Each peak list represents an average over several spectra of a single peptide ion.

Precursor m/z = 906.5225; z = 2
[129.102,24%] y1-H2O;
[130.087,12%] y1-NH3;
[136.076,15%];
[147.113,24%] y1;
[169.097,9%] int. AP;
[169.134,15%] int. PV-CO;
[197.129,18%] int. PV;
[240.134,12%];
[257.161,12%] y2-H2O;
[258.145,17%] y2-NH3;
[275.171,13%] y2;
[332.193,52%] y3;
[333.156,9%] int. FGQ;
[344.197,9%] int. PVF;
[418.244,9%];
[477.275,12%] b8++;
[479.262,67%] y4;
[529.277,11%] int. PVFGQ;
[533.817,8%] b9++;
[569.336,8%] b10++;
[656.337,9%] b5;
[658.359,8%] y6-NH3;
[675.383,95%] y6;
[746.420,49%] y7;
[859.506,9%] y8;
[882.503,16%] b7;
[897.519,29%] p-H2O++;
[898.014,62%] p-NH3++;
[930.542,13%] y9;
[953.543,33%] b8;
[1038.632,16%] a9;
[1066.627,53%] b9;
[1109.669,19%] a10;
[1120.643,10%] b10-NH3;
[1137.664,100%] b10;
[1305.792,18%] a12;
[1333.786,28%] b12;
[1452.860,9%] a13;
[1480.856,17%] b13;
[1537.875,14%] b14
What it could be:
  QLREELLAIAPVFGQK, probability 99%
PTMs: none
Formula: C83H138N22O23
Calculated monoisotopic mass: 1811.0305 Da
Matched intensity: 96%
Bonds covered: 9 of 15
Protein: Stringent starvation protein A (sspA, P0ACA3)
Location: 131-146
Protein's organism: Escherichia coli
Order taken from the database: Q1-E5, P11-V12

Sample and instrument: Taxonomy: Escherichia coli. How were the ions fragmented? By HCD.